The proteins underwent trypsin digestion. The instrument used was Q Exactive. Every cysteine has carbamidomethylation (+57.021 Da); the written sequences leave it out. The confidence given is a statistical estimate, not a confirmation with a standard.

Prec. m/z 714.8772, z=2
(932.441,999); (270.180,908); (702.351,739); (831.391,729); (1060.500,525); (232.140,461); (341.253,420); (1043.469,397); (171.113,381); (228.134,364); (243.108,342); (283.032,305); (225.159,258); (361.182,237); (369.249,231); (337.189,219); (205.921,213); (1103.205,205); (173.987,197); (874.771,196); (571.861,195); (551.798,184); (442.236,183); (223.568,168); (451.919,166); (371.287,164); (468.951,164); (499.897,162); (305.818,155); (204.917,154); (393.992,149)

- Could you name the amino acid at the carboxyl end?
  It is arginine (R).

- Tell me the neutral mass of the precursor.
  It comes to 1427.740 Da, via (m/z − 1.00728) × 2.

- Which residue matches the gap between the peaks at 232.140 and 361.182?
  The residue matching the gap of 129.042 is glutamate (E), residue mass 129.043.

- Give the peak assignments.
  {"171.113": "b2", "228.134": "internal-VQ", "232.140": "y2", "243.108": "internal-GGQ", "270.180": "b3", "341.253": "a4", "361.182": "y3", "369.249": "b4", "442.236": "y4-H2O", "702.351": "y7", "831.391": "y8", "932.441": "y9", "1043.469": "y10-NH3", "1060.500": "y10"}

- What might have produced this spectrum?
    LGVVQTEGGQVEGR [99%]

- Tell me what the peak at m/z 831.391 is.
  m/z 831.391 = y8; the last 8 residues (EGGQVEGR), charge 1+.

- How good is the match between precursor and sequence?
  From the calculated m/z, 714.8757, an error of +2.1 ppm follows.